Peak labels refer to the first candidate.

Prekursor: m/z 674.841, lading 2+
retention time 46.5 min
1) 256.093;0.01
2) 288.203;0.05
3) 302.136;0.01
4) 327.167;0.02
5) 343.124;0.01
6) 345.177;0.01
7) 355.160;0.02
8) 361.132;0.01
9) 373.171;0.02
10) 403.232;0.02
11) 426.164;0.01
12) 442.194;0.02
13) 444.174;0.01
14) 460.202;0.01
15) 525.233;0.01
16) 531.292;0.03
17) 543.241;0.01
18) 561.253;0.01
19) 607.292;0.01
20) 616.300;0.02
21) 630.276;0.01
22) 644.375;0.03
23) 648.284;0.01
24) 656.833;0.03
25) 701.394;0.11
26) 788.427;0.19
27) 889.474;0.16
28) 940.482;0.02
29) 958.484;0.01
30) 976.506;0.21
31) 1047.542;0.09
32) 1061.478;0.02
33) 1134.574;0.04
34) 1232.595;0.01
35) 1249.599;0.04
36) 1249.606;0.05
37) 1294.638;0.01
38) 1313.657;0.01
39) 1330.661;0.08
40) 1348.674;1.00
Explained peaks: 288.203 y2 +LR, 403.232 y3 +D, 531.292 y4 +Q, 644.375 y5 +L, 701.394 y6 +G, 788.427 y7 +S, 889.474 y8 +T, 976.506 y9 +S, 1047.542 y10 +A, 1134.574 y11 +S, 1249.599 y12 +N[+0.9840], 302.136 b3 +VN[+0.9840]S, 373.171 b4 +A, 460.202 b5 +S, 561.253 b6 +T, 648.284 b7 +S, 1061.478 b11, 958.484 y9-H2O, 1232.595 y12-NH3, 616.300 y12-H2O++, 355.160 b4-H2O, 442.194 b5-H2O, 543.241 b6-H2O, 630.276 b7-H2O, 345.177 a4, 1348.674 prec
Call: VN[+0.9840]SASTSGLQDLR
Confidence: 0.99
Calculated mass: 1347.6630 Da
Bonds covered: 11 of 12
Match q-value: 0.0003
Protein match: Internal (Core) protein (A0A6M4B765)
Residues whose order the peaks leave open: L12-R13

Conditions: The peptides come from proteins digested with trypsin. The mass spectrometer used for acquisition was timsTOF HT.